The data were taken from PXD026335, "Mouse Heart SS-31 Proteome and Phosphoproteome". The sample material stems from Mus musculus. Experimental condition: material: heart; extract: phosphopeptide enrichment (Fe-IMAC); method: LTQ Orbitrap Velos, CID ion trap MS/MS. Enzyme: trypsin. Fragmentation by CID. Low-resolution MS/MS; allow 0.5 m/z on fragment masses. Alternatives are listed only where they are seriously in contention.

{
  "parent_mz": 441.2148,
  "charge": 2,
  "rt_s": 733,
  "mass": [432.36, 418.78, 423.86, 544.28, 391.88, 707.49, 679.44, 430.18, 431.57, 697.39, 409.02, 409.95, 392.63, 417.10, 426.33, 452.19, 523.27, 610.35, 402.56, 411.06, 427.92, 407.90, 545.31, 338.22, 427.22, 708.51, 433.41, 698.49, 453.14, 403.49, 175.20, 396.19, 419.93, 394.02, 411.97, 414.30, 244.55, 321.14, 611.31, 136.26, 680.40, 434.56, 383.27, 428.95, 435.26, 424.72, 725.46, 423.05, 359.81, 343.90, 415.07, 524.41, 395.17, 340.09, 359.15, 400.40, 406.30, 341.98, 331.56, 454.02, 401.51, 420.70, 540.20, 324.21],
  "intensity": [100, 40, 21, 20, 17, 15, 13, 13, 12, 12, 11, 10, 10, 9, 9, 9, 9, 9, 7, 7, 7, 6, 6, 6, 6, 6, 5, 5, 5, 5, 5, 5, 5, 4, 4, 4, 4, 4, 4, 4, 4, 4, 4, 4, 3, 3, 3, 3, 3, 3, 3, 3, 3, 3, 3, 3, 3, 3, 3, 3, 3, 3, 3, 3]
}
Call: [+27.9949]-RSSANYR, probability 85%
Mods: formylation on the N-terminus
Calculated mass: 880.4151 Da
Precursor error: -0.1 ppm
Bond coverage: 6 of 6
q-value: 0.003
Measured neutral mass: 880.415 Da
Order not shown by the fragments: none
Peak labels:
- 175.20: y1
- 321.14: y2-NH3
- 338.22: y2
- 359.15: b3
- 430.18: b4
- 432.36: precursor-H2O²⁺
- 435.26: y3-NH3
- 452.19: y3
- 523.27: y4
- 524.41: y4 iso1
- 544.28: b5
- 545.31: b5 iso1
- 610.35: y5
- 611.31: y5 iso1
- 679.44: y6-H2O or a6
- 697.39: y6
- 698.49: y6 iso1
- 707.49: b6
- 708.51: b6 iso1